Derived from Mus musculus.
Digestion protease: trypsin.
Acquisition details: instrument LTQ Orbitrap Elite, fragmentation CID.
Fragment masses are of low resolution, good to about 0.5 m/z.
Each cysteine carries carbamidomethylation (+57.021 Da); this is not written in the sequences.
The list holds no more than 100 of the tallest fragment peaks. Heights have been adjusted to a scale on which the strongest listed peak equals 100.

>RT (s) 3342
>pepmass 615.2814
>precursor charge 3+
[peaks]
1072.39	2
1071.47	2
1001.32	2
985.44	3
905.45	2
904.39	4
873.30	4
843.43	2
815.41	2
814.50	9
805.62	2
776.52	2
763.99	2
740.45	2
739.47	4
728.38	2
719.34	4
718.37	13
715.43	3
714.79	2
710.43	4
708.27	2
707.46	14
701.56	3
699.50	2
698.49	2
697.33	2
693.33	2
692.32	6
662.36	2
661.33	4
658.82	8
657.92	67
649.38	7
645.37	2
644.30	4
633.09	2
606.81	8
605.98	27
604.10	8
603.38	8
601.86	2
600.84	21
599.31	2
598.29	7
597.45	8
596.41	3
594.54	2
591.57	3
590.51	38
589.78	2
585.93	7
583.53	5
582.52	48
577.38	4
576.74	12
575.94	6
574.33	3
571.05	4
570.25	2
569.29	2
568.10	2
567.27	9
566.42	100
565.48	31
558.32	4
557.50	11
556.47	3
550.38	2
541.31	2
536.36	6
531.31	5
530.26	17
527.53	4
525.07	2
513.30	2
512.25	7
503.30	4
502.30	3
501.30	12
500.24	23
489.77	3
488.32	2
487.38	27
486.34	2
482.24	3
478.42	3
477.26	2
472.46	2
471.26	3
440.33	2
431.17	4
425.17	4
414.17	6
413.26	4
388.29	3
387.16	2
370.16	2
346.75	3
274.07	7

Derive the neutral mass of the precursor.
1842.822 Da, which is the difference m/z − 1.00728 multiplied by 3.

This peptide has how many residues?
16 residues long.

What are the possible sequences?
SETLVNAQQT(ph)PLGT(ph)PK
Estimated confidence: firm, 99%

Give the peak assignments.
y3	425.17
b4	431.17
y4	482.24
b5	530.26
b5 13C	531.31
y9^2	565.48
b10^2 or b11-H3PO4^2	576.74
parent-H3PO4^3	582.52
y10^2	600.84
b6	644.30
b6 13C	645.37
y11^2	657.92
y6	692.32
y6 13C	693.33
y12^2	707.46
b7	715.43
y13^2	763.99
y14^2	814.50
y7	873.30